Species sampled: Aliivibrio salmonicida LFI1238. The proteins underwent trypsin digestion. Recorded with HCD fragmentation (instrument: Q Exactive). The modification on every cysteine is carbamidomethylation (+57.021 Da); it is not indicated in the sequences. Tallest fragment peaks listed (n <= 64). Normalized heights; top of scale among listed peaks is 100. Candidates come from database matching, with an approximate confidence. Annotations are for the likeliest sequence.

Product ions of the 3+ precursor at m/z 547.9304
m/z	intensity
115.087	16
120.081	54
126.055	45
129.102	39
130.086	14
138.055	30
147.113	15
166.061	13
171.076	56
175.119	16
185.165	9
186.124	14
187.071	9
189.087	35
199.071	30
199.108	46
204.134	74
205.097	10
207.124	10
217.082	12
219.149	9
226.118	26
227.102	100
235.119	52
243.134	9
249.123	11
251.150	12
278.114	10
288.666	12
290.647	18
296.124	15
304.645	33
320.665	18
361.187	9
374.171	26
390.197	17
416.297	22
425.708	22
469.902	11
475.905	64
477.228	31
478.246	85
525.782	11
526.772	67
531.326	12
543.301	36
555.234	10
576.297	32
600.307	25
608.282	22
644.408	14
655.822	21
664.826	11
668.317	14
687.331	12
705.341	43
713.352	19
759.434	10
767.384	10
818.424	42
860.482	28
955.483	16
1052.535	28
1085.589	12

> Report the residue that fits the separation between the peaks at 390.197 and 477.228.
For a gap of 87.031, the match is serine (S), with residue mass 87.032.

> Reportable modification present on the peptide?
The answer is no.

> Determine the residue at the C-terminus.
Lysine [K].

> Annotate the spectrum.
y1 +K	147.113
y2 +G	204.134
y4 +GE	390.197
y5 +S	477.228
y6 +V	576.297
y7 +E	705.341
y8 +L	818.424
y9 +H	955.483
y9²⁺	478.246
y10 +P	1052.535
y10²⁺	526.772
y11²⁺ +F	600.307
y12²⁺ +E	664.826
y13²⁺ +P	713.352
y13³⁺	475.905
b2 +ES	217.082
y1-H2O	129.102
y1-NH3	130.086
y2-H2O	186.124
y7-H2O	687.331
y12-H2O²⁺	655.822
b2-H2O	199.071
b3-H2O	296.124
a2	189.087
int(GE)	187.071
int(PE-CO)	199.108
int(PH-CO)	207.124
int(PE)	227.102
int(PH)	235.119
int(LE)	243.134
int(HL)	251.150
int(PEF)	374.171
int(PEFPH)	608.282
Imm-F	120.081

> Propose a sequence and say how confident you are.
ESPEFPHLEVSGEGK
Certainty: high
Runners-up: none in contention